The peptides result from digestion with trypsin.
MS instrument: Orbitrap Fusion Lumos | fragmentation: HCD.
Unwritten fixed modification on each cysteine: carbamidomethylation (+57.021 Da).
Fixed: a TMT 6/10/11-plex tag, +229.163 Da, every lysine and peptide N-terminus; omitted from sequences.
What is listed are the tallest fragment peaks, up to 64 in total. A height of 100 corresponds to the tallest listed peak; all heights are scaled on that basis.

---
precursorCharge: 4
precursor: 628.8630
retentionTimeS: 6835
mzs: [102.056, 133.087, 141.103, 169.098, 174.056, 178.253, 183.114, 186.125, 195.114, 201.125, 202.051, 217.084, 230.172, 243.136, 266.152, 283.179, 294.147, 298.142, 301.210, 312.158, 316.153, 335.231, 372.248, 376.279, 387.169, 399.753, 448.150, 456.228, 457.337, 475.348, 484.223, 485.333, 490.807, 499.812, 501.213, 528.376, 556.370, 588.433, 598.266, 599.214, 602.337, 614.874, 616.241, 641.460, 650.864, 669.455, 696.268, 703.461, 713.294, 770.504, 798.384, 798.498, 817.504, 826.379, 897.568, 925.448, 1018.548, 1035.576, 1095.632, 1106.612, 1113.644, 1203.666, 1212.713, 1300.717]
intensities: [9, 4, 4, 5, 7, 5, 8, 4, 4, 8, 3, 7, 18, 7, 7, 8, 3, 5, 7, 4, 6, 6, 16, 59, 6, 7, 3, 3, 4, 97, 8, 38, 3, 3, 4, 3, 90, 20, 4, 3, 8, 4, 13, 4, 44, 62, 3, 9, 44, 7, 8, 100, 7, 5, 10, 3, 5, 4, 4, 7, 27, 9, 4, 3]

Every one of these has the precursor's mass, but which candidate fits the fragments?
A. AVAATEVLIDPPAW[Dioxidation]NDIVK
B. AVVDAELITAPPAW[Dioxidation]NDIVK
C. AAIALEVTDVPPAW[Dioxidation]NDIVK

Chosen: C (AAIALEVTDVPPAW[Dioxidation]NDIVK). Matching the b and y ions to the spectrum gives 13 for A, 13 for B and 20 for C.

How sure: 0.90
Ion assignments: [(102.056, "immonium E"), (141.103, "int. PA-CO"), (169.098, "int. PA"), (183.114, "int. VT-H2O"), (195.114, "int. PP"), (201.125, "int. VT"), (217.084, "int. TD"), (230.172, "intact tag"), (243.136, "int. LE"), (266.152, "int. PPA"), (298.142, "int. VTD-H2O"), (301.210, "b1+"), (312.158, "int. DVP"), (316.153, "int. VTD"), (372.248, "b2+"), (376.279, "y1+"), (387.169, "int. PAW[Dioxidation]"), (448.150, "int. W[Dioxidation]ND"), (457.337, "a3+"), (475.348, "y2+"), (484.223, "int. PPAW[Dioxidation]"), (485.333, "b3+"), (501.213, "int. PAW[Dioxidation]N"), (528.376, "a4+"), (556.370, "b4+"), (588.433, "y3+"), (598.266, "int. PPAW[Dioxidation]N"), (602.337, "y8++"), (616.241, "int. PAW[Dioxidation]ND"), (641.460, "a5+"), (650.864, "y9++"), (669.455, "b5+"), (703.461, "y4+"), (713.294, "int. PPAW[Dioxidation]ND"), (770.504, "a6+"), (798.498, "b6+"), (817.504, "y5+"), (897.568, "b7+"), (1018.548, "y6-NH3+"), (1035.576, "y6+"), (1095.632, "b9-H2O+"), (1106.612, "y7+"), (1113.644, "b9+"), (1203.666, "y8+"), (1212.713, "b10+"), (1300.717, "y9+")]